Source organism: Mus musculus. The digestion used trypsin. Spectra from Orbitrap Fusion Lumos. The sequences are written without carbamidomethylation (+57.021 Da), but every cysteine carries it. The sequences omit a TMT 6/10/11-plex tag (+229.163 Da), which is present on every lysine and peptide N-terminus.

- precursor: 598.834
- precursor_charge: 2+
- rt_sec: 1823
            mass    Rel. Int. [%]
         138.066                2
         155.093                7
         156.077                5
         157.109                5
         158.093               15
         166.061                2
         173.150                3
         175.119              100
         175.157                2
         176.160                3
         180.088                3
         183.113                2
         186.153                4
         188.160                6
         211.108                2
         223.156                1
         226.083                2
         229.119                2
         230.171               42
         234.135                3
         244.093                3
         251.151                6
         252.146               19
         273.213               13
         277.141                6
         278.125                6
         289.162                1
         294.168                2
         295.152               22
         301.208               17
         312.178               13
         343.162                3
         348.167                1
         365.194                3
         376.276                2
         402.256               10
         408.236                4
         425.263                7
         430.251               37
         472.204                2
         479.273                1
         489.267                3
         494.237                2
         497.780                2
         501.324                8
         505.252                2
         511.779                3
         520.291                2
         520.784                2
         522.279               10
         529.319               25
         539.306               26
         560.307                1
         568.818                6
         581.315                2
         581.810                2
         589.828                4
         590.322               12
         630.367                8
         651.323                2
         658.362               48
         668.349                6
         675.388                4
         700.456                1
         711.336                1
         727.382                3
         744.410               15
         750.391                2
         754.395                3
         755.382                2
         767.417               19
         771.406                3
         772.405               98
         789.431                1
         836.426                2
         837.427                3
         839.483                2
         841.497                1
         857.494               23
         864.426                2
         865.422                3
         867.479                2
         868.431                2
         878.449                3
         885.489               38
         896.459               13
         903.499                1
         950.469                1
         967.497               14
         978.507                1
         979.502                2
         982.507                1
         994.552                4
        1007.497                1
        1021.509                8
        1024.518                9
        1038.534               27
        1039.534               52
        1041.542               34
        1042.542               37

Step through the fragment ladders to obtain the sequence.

A neutral mass of 1195.653 Da follows from the precursor at m/z 598.834 with charge 2+.

Reading the y ions from the C-terminus, with water plus a proton (19.018) as the start:
y1 175.119: +156.101 = R
y2 312.178: +137.059 = H
y3 425.263: +113.085 = L/I
y4 539.306: +114.043 = N
y5 668.349: +129.043 = E
y6 767.417: +99.068 = V
y7 896.459: +129.042 = E
Beyond the last y ion, up to the whole peptide (MH+): 300.20 = A with the terminal +229.16

Here is the b series, read from the N-terminus and starting from a proton (1.007):
b1 301.208: +300.201 = A with the terminal +229.16
b2 430.251: +129.043 = E
b3 529.319: +99.068 = V
b4 658.362: +129.043 = E
b5 772.405: +114.043 = N
b6 885.489: +113.084 = L/I
MH+ less water exceeds the last b ion by 293.16, corresponding to a gap (could be H + R, in either order)

For the matched peptide, AEVENLHR, the calculated mass is 1195.651 Da. The mass differences alone cannot distinguish L from I.

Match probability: 0.99
Peak assignments: 175.119 -> y1, 772.405 -> b5, 658.362 -> b4, 230.171 -> whole tag, 885.489 -> b6, 430.251 -> b2, 539.306 -> y4, 529.319 -> b3, 857.494 -> a6, 295.152 -> y2-NH3, 767.417 -> y6, 301.208 -> b1, 158.093 -> y1-NH3, 744.410 -> a5, 273.213 -> a1, 312.178 -> y2, 896.459 -> y7, 590.322 -> prec-NH3++, 522.279 -> y4-NH3, 402.256 -> a2, 501.324 -> a3, 630.367 -> a4, 425.263 -> y3, 668.349 -> y5, 251.151 -> internal LH, 157.109 -> y1-H2O, 408.236 -> y3-NH3, 589.828 -> prec-H2O++, 343.162 -> internal VEN, 511.779 -> b7++, 365.194 -> internal NLH, 244.093 -> internal EN, 754.395 -> b5-H2O, 878.449 -> y7-H2O, 226.083 -> internal EN-H2O, 750.391 -> y6-NH3, 229.119 -> internal EV, 651.323 -> y5-NH3, 294.168 -> y2-H2O, 867.479 -> b6-H2O, 494.237 -> internal ENLH, 211.108 -> internal EV-H2O, 755.382 -> b5-NH3, 472.204 -> internal EVEN, 223.156 -> internal LH-CO